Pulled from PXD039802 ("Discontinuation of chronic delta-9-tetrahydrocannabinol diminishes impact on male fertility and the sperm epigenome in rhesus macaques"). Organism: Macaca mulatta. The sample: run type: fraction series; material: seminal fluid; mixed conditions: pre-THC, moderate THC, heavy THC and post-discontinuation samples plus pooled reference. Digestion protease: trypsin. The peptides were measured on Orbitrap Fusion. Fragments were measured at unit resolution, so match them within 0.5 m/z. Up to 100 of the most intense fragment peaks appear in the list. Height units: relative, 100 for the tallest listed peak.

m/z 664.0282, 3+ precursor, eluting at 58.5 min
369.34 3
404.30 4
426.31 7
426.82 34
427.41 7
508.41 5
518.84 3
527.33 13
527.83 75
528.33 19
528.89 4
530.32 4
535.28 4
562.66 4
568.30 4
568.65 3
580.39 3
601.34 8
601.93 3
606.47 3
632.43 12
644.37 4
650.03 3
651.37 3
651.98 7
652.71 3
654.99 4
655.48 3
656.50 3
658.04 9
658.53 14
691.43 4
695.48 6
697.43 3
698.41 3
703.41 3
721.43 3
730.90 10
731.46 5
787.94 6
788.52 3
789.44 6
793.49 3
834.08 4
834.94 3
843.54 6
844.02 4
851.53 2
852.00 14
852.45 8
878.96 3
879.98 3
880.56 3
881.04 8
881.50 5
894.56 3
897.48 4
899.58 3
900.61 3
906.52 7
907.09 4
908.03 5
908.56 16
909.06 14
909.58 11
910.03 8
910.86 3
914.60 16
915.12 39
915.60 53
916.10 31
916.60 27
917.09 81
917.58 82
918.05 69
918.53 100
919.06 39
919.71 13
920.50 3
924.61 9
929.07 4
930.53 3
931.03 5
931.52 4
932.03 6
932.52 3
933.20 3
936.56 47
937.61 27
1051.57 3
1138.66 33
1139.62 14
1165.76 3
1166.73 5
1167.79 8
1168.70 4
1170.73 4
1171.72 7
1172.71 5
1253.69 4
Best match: (+304.21)-K(+304.21)DSDFQMNQLR
Estimated probability: 99%
Chemical formula: C73[13C]14H142N20[15N]4O26S; Calculated monoisotopic mass: 1989.0599 Da; Error: +1.4 ppm; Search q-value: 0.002; Neutral mass: 1989.063 Da
Annotated peaks: 530.32 y4, 789.44 y6, 936.56 y7, 1051.57 y8, 1138.66 y9, 1253.69 y10, 852.45 b2, 426.82 b2 2+, 527.83 b4 2+, 730.90 b7 2+, 852.00 b9 2+, 908.56 b10 2+, 658.04 precursor-H2O 3+, 937.61 y7 M+1, 1139.62 y9 M+1